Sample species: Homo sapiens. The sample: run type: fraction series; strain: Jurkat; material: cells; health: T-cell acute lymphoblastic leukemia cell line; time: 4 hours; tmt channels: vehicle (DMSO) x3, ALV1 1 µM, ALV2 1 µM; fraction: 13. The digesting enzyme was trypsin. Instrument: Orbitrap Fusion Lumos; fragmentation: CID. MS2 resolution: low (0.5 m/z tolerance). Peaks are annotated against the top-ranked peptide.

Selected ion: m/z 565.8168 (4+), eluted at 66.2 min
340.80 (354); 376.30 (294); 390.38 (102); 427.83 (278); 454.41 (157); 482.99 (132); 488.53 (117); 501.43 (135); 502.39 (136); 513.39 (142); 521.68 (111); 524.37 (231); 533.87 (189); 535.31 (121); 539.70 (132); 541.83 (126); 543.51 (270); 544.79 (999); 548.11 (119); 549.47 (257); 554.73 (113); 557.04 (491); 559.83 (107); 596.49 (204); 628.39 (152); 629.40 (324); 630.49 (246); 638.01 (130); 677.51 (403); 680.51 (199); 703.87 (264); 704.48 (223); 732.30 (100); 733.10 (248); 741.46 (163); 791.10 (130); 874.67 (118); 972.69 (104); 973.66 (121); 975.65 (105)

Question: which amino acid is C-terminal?
Lysine [K].

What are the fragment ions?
[(340.80, "b4++"), (376.30, "y1"), (390.38, "b5++"), (427.83, "y5++"), (454.41, "b6++"), (482.99, "b7++"), (513.39, "y2"), (535.31, "y7++"), (543.51, "b3"), (596.49, "b9++"), (628.39, "y3"), (629.40, "b15+++"), (638.01, "b10-H2O++"), (677.51, "y10++"), (680.51, "b4"), (703.87, "b11++"), (741.46, "y11++"), (791.10, "y12++"), (874.67, "b14++")]

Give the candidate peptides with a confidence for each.
[TMT6plex]-ITVHVQGNLTNPEDHK[TMT6plex]
P(correct): 99%

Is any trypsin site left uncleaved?
Zero.

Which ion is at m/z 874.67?
m/z 874.67 represents b14++, namely the first 14 residues (ITVHVQGNLTNPED), charge 2+.

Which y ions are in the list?
y1, y2, y3, y5, y7, y10, y11 and y12.

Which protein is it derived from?
Protein PRR14L (PRR14L, Q5THK1), residues 479 to 494.